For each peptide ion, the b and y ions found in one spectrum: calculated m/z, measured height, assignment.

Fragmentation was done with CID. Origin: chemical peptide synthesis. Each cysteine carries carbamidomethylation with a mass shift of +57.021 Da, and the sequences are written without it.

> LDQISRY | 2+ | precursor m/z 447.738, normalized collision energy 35
182.081 19 y1
229.118 28 b2
333.682 32 y5^2
338.182 13 y2
357.177 60 b3
391.196 3 y6^2
425.214 100 y3
470.261 22 b4
538.298 54 y4
557.293 3 b5
666.357 52 y5
713.394 30 b6
781.384 12 y6

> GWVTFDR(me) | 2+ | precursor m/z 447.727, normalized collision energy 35
189.135 5 y1
244.108 81 b2
304.162 7 y2
326.177 3 y5^2
343.176 50 b3
419.216 2 y6^2
552.278 100 y4
591.293 3 b5
651.346 89 y5

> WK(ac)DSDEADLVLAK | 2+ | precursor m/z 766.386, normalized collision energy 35
331.234 17 y3
357.192 21 b2
430.302 8 y4
472.219 6 b3
543.386 10 y5
551.738 2 b9^2
559.251 2 b4
601.272 4 b10^2
658.413 11 y6
673.346 6 y12^2
674.278 9 b5
693.333 2 b12^2
729.451 15 y7
803.321 3 b6
858.493 14 y8
874.358 2 b7
973.520 9 y9
989.385 7 b8
1060.552 20 y10
1102.469 5 b9
1175.579 100 y11
1201.537 9 b10
1314.621 3 b11
1345.685 5 y12
1385.658 2 b12

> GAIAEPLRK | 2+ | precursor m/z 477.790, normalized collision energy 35
242.150 21 b3
257.179 4 y4^2
303.214 3 y2
313.187 17 b4
321.700 2 y5^2
357.219 24 y6^2
404.737 6 b8^2
413.761 69 y7^2
416.298 2 y3
442.230 14 b5
449.279 4 y8^2
513.351 100 y4
642.393 46 y5
713.430 59 y6
808.468 6 b8
826.515 8 y7

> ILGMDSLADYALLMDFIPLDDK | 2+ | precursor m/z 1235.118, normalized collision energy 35
377.167 2 y3
415.237 2 b4
490.251 5 y4
530.264 5 b5
587.304 100 y5
617.296 4 b6
660.349 9 y11^2
700.388 16 y6
730.380 7 b7
777.400 5 y13^2
801.417 8 b8
834.913 5 y14^2
847.456 14 y7
870.432 7 y15^2
916.444 9 b9
926.974 6 y16^2
962.483 53 y8
970.490 11 y17^2
1028.003 5 y18^2
1079.508 15 b10
1093.523 62 y9
1150.545 51 b11
1178.576 25 y21^2
1206.608 95 y10
1263.629 15 b12
1319.692 34 y11
1376.713 20 b13
1390.729 36 y12
1507.754 18 b14
1553.792 16 y13
1622.780 7 b15
1668.819 19 y14
1739.856 16 y15
1769.849 16 b16
1852.940 4 y16
1882.933 65 b17
1939.972 4 y17

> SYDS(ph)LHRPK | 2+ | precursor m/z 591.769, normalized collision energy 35
244.166 66 y2
251.103 21 b2
269.166 5 y4^2
325.708 5 y5^2
366.130 29 b3
392.139 4 b6^2
400.267 61 y3
409.208 92 y6^2
466.721 27 y7^2
470.190 32 b7^2
518.716 46 b8^2
537.326 73 y4
548.253 67 y8^2
646.212 4 b5
650.410 23 y5
783.271 45 b6
817.408 20 y6
932.435 8 y7
939.372 100 b7
1036.425 9 b8

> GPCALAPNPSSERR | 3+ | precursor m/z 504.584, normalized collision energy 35
155.081 2 b2
166.114 3 y2^2
175.119 3 y1
315.112 29 b3
317.667 2 y5^2
331.220 6 y2
366.193 6 y6^2
386.149 25 b4
423.215 3 y7^2
460.263 1 y3
471.741 78 y8^2
499.233 4 b5
563.802 98 y10^2
570.270 21 b6
599.320 100 y11^2
679.336 86 y12^2
727.862 1 y13^2
731.379 3 y6
1181.526 1 b12

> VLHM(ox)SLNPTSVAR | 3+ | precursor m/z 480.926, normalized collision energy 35
173.116 4 y3^2
175.119 3 y1
213.160 3 b2
216.632 3 y4^2
246.156 6 y2
292.647 1 b5^2
315.682 100 y6^2
345.224 10 y3
349.189 12 b6^2
350.219 34 b3
372.704 21 y7^2
406.210 67 b7^2
429.246 4 y8^2
432.257 60 y4
454.737 12 b8^2
472.762 67 y9^2
497.254 9 b4
505.260 31 b9^2
533.304 21 y5
546.279 3 y10^2
548.776 9 b10^2
584.286 9 b5
598.311 16 b11^2
614.809 10 y11^2
630.357 70 y6
633.829 3 b12^2
671.351 10 y12^2
697.370 21 b6
744.400 16 y7
811.413 55 b7

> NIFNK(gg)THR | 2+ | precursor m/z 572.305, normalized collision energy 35
175.119 6 y1
228.134 11 b2
312.178 10 y2
375.203 10 b3
385.207 3 y5^2
413.226 20 y3
458.741 100 y6^2
489.246 2 b4
515.283 31 y7^2
655.363 15 y4
731.383 4 b5
769.406 34 y5
832.431 3 b6
916.475 61 y6
969.490 11 b7

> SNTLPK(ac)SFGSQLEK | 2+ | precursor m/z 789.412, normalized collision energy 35
303.130 6 b3
389.239 1 y3
416.214 7 b4
517.298 1 y4
581.809 31 y10^2
604.330 2 y5
638.351 9 y11^2
661.352 7 y6
683.372 3 b6
688.875 6 y12^2
770.404 2 b7
808.420 5 y7
895.452 11 y8
917.473 2 b8
1061.526 1 b10
1065.557 2 y9
1162.610 100 y10
1189.585 1 b11
1275.694 3 y11
1302.669 2 b12
1431.711 4 b13

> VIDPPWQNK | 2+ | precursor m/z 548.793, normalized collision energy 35
213.160 26 b2
261.156 2 y2
328.187 55 b3
336.677 3 y5^2
385.203 22 y6^2
389.214 2 y3
425.239 2 b4
442.717 37 y7^2
499.259 1 y8^2
522.292 4 b5
575.294 2 y4
672.346 6 y5
708.372 4 b6
769.399 100 y6
836.430 4 b7
884.426 77 y7
950.473 4 b8